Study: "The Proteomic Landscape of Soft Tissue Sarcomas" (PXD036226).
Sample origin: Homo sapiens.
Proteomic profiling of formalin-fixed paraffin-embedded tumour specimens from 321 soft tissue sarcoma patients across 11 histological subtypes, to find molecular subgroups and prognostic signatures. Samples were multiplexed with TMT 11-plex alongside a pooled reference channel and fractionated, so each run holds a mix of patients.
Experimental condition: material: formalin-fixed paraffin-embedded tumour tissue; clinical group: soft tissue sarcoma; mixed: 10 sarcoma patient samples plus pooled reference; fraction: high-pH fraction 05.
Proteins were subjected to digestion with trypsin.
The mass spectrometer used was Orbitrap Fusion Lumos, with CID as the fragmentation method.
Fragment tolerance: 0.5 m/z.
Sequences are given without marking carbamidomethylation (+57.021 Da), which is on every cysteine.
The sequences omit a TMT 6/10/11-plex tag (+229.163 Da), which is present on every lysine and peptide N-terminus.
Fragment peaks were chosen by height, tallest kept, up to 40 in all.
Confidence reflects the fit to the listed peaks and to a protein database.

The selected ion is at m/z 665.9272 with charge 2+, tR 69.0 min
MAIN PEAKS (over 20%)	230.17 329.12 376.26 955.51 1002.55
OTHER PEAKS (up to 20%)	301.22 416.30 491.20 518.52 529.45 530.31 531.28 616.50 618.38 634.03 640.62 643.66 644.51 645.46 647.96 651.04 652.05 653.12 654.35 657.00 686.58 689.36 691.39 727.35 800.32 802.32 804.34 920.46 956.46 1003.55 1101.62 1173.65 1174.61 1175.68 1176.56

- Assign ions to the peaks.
  a(1)	301.22
b(1)	329.12
y(1)	376.26
b(2)	416.30
b(3)	531.28
precursor-H2O²⁺	657.00
b(5)-H2O	727.35
b(7)	955.51
b(7)+i	956.46
y(7)	1002.55
y(7)+i	1003.55

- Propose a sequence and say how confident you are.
  VSDLTIPK
Confidence: high, 95%